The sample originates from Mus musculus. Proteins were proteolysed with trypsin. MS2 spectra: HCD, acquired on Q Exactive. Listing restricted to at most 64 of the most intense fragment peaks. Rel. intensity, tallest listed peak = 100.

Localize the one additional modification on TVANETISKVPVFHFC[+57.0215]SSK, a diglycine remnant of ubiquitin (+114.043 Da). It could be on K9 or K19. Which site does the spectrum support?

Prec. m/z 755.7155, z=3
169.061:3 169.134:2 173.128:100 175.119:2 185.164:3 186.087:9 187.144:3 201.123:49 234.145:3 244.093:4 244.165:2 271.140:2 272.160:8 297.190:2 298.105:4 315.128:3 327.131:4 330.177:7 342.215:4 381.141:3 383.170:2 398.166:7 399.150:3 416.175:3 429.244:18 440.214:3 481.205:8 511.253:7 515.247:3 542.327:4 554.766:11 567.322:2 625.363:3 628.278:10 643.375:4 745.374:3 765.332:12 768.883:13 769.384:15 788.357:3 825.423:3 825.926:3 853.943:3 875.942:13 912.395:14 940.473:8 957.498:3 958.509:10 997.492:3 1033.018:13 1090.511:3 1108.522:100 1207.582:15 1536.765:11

The ion evidence from y7+ at 912.395, y9+ at 1108.522 and y10+ at 1207.582 matches a modified K9 and not a modification on K19. The residue carrying it is K9: TVANETISK[+114.0429]VPVFHFC[+57.0215]SSK.

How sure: very strong
Matched peaks: 173.128 a2+; 186.087 AN internal; 201.123 b2+; 234.145 y2+; 244.093 NE internal; 244.165 a3+; 272.160 b3+; 315.128 ANE internal; 330.177 SK[+114.0429] internal; 342.215 K[+114.0429]V internal; 383.170 y6++; 416.175 ANET internal; 429.244 SK[+114.0429]V internal; 481.205 y4+; 515.247 b5+; 542.327 ISK[+114.0429]V internal; 554.766 y9++; 628.278 y5+; 765.332 y6+; 768.883 y12++; 769.384 y12++ iso1; 788.357 PVFHFC[+57.0215] internal; 825.423 y13++; 825.926 y13++ iso1; 875.942 y14++; 912.395 y7+; 940.473 y15++; 997.492 y16++; 1033.018 y17++; 1090.511 y9-H2O+; 1108.522 y9+; 1207.582 y10+; 1536.765 y12+